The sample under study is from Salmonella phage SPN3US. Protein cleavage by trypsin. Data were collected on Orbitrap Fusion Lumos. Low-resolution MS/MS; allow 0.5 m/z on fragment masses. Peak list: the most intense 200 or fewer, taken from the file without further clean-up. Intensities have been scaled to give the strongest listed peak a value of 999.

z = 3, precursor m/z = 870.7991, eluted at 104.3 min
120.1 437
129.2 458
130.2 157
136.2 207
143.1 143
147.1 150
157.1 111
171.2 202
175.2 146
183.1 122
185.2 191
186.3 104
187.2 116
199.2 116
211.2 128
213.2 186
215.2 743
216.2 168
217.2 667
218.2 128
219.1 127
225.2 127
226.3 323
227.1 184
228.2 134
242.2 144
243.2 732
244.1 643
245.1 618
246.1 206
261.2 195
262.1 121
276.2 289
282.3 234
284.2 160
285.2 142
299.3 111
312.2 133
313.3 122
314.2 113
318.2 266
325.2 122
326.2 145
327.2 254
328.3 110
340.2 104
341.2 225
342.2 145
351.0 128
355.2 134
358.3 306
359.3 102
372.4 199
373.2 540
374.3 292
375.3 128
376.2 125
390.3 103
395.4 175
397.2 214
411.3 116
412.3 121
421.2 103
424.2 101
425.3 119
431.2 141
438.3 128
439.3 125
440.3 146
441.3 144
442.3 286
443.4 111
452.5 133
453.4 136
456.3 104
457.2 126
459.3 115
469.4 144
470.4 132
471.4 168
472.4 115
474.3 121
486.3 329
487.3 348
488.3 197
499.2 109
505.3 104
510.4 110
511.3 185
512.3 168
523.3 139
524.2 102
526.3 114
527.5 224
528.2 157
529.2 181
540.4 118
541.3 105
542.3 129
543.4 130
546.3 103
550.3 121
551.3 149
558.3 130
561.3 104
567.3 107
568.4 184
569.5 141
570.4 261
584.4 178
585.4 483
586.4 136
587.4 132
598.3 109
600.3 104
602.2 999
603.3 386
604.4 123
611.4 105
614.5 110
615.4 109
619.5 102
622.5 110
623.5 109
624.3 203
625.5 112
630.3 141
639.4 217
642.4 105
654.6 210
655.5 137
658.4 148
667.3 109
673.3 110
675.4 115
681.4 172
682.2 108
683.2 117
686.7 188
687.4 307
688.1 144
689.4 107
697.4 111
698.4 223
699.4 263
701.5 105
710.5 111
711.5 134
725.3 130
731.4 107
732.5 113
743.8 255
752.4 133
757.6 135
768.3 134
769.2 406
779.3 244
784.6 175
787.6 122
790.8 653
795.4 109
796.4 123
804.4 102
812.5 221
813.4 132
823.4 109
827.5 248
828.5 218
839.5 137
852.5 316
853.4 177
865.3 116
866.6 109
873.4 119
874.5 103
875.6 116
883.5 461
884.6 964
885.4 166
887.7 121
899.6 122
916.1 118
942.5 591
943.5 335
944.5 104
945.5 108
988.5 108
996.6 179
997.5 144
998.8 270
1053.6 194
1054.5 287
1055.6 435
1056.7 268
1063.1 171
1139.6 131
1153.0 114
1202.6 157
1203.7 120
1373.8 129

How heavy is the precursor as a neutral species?
First m/z − 1.00728, then × 3: 2609.375 Da.

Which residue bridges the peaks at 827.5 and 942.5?
The residue mass of aspartate (D) is 115.0, which matches the gap of 115.0.

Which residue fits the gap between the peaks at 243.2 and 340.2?
The spacing comes out at 97.0. That corresponds to proline (P), residue mass 97.1.

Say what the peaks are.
{"147.1": "y1 +K", "244.1": "y2 +P", "486.3": "y4 +NK", "585.4": "y5 +V", "698.4": "y6 +L", "827.5": "y7 +E", "942.5": "y8 +D", "1055.6": "y9 +L", "1202.6": "y10 +M(+15.99)", "658.4": "y11^2 +I", "998.8": "y18^2", "243.2": "b2 +LE", "340.2": "b3 +P", "487.3": "b4 +F", "1054.5": "b9", "129.2": "y1-18", "226.3": "y2-18", "567.3": "y5-18", "598.3": "b5-17", "215.2": "a2", "312.2": "a3", "120.1": "immonium F", "586.4": "y5 13C", "943.5": "y8 13C", "1056.7": "y9 13C", "1203.7": "y10 13C"}

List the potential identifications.
LEPFQNDPLAIGIM(+15.99)LDELVNKPK
Probability: 0.99